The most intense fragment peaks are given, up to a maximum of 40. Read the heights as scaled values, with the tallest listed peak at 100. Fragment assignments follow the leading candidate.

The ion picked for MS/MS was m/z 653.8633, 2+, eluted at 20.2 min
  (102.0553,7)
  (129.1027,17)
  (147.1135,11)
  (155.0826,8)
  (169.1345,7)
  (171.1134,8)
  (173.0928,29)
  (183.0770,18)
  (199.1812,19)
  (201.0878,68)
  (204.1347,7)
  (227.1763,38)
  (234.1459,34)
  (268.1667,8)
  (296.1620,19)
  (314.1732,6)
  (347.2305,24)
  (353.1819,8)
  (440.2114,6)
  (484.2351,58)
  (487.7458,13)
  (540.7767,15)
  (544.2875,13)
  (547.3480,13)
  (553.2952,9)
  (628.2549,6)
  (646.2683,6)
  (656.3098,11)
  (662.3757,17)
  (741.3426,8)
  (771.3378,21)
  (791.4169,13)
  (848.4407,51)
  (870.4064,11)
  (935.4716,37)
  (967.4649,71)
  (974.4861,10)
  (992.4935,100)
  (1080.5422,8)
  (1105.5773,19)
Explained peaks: y6 656.3098, y7 771.3378, y8 870.4064, y9 967.4649, y9^2+ 484.2351, y10 1080.5422, y10^2+ 540.7767, b2 227.1763, a2 199.1812, imm. E 102.0553
Peptide candidates:
1) ILLPVDGSEHAR [90%]
PTMs: none; Calculated monoisotopic mass: 1305.7041 Da; Mass error: +6.1 ppm; Backbone bonds with an ion: 5 of 11; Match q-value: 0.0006; From protein: Universal stress protein family (DVU_0423, Q72EZ5); Taxon: Nitratidesulfovibrio vulgaris; Order taken from the database: G7-R12
Probably co-isolated: EALGSGEDSIISK, 2+, precursor 653.33. Ions: y1 147.1135, b2 201.0878, y2 234.1459, b3 314.1732, y3 347.2305, y5 547.3480, y6 662.3757, y7 791.4169, y8 848.4407, y9 935.4716, y10 992.4935, y11 1105.5773

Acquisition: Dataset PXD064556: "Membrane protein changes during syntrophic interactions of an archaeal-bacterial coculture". Organisms in this study: Nitratidesulfovibrio vulgaris str. Hildenborough and Methanococcus maripaludis S2. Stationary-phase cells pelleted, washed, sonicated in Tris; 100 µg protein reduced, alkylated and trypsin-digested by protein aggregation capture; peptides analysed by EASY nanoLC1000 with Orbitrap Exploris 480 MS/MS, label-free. The proteins had been digested by trypsin. Measured on Orbitrap Exploris 480 (HCD).